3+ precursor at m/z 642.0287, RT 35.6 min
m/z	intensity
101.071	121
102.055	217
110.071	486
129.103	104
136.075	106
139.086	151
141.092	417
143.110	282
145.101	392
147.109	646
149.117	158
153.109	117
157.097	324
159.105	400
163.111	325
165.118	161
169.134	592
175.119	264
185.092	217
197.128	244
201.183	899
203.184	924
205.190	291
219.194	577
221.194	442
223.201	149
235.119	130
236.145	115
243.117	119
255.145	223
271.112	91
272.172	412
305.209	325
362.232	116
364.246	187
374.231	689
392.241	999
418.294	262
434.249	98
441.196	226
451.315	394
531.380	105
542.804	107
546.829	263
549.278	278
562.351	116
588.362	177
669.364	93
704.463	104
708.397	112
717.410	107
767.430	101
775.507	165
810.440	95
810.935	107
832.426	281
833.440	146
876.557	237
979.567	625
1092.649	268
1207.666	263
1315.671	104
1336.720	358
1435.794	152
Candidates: {"[iTRAQ8plex]-SPVEDICTAK[iTRAQ8plex]PR": "near certain, 99%"}
Modified residues: an iTRAQ 8-plex tag on the N-terminus and an iTRAQ 8-plex tag on K10
Mass error: -3.4 ppm
Matched intensity: 32%
Backbone bonds with an ion: 11 of 11
Residues the ladder does not order: none
Peaks accounted for:
b1+ 392.241
y6+ 979.567
y2+ 272.172
y9+ 1336.720
b5+ 832.426
y7+ 1092.649
y1+ 175.119
y7++ 546.829
y8+ 1207.666
y5+ 876.557
internal-PVED 441.196
y2-NH3+ 255.145
imm. E 102.055
a1+ 364.246
b3+ 588.362
y4+ 775.507
y10+ 1435.794
internal-CTAK[iTRAQ8plex] 708.397
b4+ 717.410
y3+ 704.463

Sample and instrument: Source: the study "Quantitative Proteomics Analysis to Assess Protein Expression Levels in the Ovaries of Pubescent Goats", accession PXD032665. Material from Capra hircus was analysed. Sample conditions: strain: Anhui white goat; material: ovary; itraq mix: prepubertal and pubertal ovaries. enzyme=trypsin. The peptides were measured on Q Exactive HF.